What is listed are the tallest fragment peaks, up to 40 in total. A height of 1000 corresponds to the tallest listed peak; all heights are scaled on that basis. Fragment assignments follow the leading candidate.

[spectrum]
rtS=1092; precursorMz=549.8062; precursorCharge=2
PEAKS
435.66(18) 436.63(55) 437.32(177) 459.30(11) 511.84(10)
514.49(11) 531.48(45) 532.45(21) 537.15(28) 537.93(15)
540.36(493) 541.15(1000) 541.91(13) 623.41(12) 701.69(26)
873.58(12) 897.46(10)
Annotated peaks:
precursor-H2O²⁺	540.36
Assignment: SNELPNLRR
Reliability: medium, 75%
Other possibilities: something else (very low, 25%)

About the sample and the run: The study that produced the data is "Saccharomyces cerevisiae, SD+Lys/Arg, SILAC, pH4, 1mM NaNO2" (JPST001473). The sample is from Saccharomyces cerevisiae. Light (control) and heavy Arg/Lys (nitrite-treated) whole-cell protein mixed equally, non-reducing SDS-PAGE, gel slices reduced, alkylated, trypsin-digested; nano-LC C18 gradient on LTQ-Orbitrap XL, top-3 CID MS/MS. Experimental condition: material: whole cells; medium: SD medium pH 4.0 with arginine and lysine; time: 1 h; extract: SDS-PAGE gel slice, trypsin digest; silac mix: light untreated control and heavy 1 mM NaNO2. The protein sample was treated with trypsin for digestion. Fragmentation was done with CID. Low-resolution MS/MS; allow 0.5 m/z on fragment masses.